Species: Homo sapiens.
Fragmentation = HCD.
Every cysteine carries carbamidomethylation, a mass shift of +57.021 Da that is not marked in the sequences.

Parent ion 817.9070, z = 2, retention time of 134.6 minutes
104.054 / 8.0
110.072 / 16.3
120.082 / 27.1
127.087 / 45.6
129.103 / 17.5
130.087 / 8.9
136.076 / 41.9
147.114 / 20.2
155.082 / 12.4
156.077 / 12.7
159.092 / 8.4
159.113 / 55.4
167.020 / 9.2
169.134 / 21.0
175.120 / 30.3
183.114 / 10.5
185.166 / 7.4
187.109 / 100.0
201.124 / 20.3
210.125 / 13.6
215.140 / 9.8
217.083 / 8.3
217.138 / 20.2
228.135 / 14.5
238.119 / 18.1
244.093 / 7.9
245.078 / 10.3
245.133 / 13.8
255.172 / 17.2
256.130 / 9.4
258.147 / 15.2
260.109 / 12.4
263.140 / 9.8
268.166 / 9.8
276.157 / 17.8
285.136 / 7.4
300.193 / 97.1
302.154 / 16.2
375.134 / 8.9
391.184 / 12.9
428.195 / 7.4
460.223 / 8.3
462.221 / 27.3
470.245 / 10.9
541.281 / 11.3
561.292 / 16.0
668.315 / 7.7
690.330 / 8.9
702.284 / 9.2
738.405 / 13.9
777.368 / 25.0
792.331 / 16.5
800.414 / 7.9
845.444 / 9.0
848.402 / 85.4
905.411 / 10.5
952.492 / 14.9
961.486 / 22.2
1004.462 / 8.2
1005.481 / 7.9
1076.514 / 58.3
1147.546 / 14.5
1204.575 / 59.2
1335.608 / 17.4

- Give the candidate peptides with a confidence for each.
  - SVLMGAN[+0.9840]IASEVADEK [99%]

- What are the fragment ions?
  147.114 = y1 +K; 276.157 = y2 +E; 391.184 = y3 +D; 462.221 = y4 +A; 561.292 = y5 +V; 690.330 = y6 +E; 777.368 = y7 +S; 848.402 = y8 +A; 961.486 = y9 +I; 1076.514 = y10 +N[+0.9840]; 1147.546 = y11 +A; 1204.575 = y12 +G; 1335.608 = y13 +M; 668.315 = y13(2+); 187.109 = b2 +SV; 300.193 = b3 +L; 129.103 = y1-H2O; 130.087 = y1-NH3; 258.147 = y2-H2O; 470.245 = b5-H2O; 541.281 = b6-H2O; 159.113 = a2; 217.083 = internal-SE; 217.138 = internal-LM-CO; 244.093 = internal-GAN[+0.9840]; 245.078 = internal-DE; 245.133 = internal-LM; 260.109 = internal-MGA; 302.154 = internal-LMG; 375.134 = internal-MGAN[+0.9840]; 104.054 = Imm-M